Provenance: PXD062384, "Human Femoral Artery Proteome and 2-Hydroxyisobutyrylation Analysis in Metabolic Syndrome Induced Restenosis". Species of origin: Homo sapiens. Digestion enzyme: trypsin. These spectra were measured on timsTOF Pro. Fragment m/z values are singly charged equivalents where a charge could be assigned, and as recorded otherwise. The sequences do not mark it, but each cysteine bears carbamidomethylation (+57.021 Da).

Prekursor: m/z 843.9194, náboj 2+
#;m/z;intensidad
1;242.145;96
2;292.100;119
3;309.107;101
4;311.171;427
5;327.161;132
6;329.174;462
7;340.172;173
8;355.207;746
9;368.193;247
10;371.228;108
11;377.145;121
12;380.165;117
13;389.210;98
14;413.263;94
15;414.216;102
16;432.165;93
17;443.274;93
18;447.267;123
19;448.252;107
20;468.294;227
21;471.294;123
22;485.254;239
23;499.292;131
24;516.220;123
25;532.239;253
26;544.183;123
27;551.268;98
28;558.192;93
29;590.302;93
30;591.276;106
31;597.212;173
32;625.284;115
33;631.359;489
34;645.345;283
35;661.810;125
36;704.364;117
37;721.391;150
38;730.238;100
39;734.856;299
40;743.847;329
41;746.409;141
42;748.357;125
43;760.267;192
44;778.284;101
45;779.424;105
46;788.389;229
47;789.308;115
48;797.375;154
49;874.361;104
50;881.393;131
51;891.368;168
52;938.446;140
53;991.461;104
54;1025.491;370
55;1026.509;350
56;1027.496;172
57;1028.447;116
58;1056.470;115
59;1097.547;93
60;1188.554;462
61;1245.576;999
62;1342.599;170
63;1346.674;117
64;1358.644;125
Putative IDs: {"ISQLGYSCFYIHAK": 0.99}
PTMs: only the fixed ones | Calculated monoisotopic mass: 1685.8236 Da | Mass error: +0.4 ppm | Bonds covered: 9 of 13 | Source protein: Probable ATP-dependent RNA helicase DDX6 (DDX6, P26196) | Organism: Homo sapiens | Observed mass: 1685.824 Da | Order taken from the database: I1-S2, C8-F9, H12-K14
Annotation: b3-H2O at 311.171; y3 at 355.207; int YIH at 414.216; y4 at 468.294; a5 at 471.294; int YIHA at 485.254; b5 at 499.292; y5 at 631.359; y12-H2O^2 at 734.856; y12^2 at 743.847; y7 at 938.446; y8 at 1025.491; b9 at 1056.470; y9 at 1188.554; y10 at 1245.576; y11 at 1358.644